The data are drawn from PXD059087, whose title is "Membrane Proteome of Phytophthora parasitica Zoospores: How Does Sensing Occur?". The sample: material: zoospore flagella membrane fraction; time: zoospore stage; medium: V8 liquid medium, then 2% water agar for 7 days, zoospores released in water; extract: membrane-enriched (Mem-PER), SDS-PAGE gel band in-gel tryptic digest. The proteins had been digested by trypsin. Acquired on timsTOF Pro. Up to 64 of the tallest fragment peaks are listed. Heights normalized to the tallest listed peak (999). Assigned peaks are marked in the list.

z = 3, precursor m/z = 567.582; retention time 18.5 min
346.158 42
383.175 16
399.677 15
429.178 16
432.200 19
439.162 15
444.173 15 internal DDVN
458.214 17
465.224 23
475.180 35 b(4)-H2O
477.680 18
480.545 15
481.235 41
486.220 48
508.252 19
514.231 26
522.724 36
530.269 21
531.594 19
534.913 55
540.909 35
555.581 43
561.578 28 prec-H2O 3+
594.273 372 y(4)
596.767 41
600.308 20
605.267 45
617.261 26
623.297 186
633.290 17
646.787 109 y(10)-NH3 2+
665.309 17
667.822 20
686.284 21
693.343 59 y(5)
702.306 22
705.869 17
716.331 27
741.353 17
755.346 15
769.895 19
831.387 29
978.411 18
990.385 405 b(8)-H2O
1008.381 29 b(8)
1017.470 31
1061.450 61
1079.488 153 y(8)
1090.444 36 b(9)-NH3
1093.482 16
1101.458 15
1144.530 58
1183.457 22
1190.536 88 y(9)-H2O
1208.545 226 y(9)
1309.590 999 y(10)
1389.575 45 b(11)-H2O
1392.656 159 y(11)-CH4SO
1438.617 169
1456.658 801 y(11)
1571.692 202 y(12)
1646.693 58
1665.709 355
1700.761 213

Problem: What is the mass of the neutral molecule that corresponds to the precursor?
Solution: M = (m/z − 1.00728) × 3 = 1699.724 Da.

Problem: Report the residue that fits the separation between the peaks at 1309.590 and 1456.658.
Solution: Here the gap is 147.068, a match for phenylalanine (F) with its residue mass of 147.068.

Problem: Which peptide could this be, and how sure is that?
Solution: {"EDFTERDDVNWM(ox)K": "very high"}

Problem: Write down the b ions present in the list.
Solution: b8.

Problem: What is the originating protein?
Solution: Succinate dehydrogenase [ubiquinone] flavoprotein subunit, mitochondrial (L917_00156, W2M498), residues 594 to 606 (not unique: other genes encoding it, 1).

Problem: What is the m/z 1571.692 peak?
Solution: m/z 1571.692 is assigned as y(12), that is, the last 12 residues (DFTERDDVNWMK), charge 1+.